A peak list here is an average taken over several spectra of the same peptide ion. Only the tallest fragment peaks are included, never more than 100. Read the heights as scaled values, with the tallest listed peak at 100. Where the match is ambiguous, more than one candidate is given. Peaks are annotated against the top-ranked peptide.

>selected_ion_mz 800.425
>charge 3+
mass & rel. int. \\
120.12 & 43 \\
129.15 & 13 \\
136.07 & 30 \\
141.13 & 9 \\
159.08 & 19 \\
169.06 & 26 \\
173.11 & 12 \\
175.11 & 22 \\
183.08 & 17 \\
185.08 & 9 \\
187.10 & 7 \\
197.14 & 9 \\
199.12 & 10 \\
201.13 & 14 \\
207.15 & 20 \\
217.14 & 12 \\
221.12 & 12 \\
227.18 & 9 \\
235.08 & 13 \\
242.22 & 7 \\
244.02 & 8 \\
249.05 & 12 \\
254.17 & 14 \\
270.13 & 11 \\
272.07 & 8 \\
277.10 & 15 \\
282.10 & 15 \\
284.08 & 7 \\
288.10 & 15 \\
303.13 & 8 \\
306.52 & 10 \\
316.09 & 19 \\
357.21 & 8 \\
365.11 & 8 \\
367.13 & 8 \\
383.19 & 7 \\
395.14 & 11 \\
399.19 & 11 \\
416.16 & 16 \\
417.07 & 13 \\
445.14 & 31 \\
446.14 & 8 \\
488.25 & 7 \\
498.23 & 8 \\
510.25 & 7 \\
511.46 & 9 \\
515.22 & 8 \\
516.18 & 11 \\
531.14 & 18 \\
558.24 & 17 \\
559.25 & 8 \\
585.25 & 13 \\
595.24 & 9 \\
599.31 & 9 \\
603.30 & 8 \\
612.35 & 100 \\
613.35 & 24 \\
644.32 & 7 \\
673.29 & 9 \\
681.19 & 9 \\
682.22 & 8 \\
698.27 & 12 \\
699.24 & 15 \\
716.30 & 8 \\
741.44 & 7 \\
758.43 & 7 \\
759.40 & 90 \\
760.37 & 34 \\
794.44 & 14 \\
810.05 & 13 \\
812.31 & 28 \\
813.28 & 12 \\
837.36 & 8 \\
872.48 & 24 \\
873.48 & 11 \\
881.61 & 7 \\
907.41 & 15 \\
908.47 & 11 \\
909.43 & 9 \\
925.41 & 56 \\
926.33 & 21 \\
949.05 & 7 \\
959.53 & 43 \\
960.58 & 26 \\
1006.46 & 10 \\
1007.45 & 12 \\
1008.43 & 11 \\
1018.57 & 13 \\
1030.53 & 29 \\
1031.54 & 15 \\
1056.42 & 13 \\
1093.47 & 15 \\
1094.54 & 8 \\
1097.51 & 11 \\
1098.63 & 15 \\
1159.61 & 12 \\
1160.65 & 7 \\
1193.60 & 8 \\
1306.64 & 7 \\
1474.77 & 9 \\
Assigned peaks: {"175.11": "y1", "303.13": "y2", "515.22": "y4", "612.35": "y5", "759.40": "y6", "872.48": "y7", "959.53": "y8", "1030.53": "y9", "1159.61": "y10", "1306.64": "y11", "1474.77": "y13", "159.08": "b2", "288.10": "b3", "531.14": "b5", "699.24": "b7", "812.31": "b8", "925.41": "b9", "1093.47": "b11", "498.23": "y4-NH3", "741.44": "y6-H2O", "681.19": "b7-H2O", "907.41": "b9-H2O", "399.19": "y3-NH3 or b4-NH3", "416.16": "b4 or y3", "120.12": "immonium F", "613.35": "y5 isotope", "760.37": "y6 isotope", "813.28": "b8 isotope", "873.48": "y7 isotope", "908.47": "b9-H2O isotope", "926.33": "b9 isotope", "960.58": "y8 isotope", "1031.54": "y9 isotope", "1094.54": "b11 isotope", "1160.65": "y10 isotope"}
What it could be:
1) TGEQDPALLPAFEASLFPVLQR, 0.99
Modified residues: none | Elemental formula: C110H171N27O33 | Monoisotopic mass: 2398.2533 Da | Explained intensity: 52% | Stretches of unproven order: T1-G2, Q4-D5, P6-A7, P10-A11, V19-L20

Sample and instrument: organism=Zea mays. MS2 fragmentation method: HCD. Low-resolution MS/MS; allow 0.5 m/z on fragment masses.